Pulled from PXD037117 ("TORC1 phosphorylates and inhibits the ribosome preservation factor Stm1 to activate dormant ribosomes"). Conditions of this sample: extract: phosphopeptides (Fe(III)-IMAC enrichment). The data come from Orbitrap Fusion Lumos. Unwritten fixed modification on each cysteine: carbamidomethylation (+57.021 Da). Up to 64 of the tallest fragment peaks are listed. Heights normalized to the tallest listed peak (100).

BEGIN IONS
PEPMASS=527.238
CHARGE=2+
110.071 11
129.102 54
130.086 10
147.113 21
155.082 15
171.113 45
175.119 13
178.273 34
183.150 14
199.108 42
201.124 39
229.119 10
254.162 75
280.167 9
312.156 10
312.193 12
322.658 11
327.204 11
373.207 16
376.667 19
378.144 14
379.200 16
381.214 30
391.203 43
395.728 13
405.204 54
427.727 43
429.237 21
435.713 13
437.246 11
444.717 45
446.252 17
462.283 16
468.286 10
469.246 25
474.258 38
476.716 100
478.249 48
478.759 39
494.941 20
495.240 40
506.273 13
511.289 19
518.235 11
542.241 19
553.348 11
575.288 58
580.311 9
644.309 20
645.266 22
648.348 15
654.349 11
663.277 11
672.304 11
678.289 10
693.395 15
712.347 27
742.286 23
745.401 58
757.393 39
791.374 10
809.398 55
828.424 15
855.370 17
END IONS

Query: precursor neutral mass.
First m/z − 1.00728, then × 2: 1052.461 Da.

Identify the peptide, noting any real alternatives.
  TPLS(ph)PSPM(ox)K, probability 99%

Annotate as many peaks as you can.
147.113: y1, 391.203: y3, 575.288: y5, 742.286: y6, 855.370: y7, 476.716: y8^2, 199.108: b2, 312.193: b3, 663.277: b6, 129.102: y1-H2O, 130.086: y1-NH3, 327.204: y3-CH4SO, 511.289: y5-CH4SO, 644.309: y6-H3PO4, 678.289: y6-CH4SO, 322.658: y6-H3PO4^2, 757.393: y7-H3PO4, 791.374: y7-CH4SO, 379.200: y7-H3PO4^2, 427.727: y8-H3PO4^2, 444.717: y8-CH4SO^2, 381.214: b4-H3PO4, 645.266: b6-H2O, 171.113: a2, 495.240: p-CH4SO^2, 518.235: p-H2O^2, 378.144: int PLS(ph)

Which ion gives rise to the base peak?
The ion y8^2 accounts for m/z 476.716: the last 8 residues (PLSPSPMK), charge 2+.

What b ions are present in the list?
b2, b3 and b6.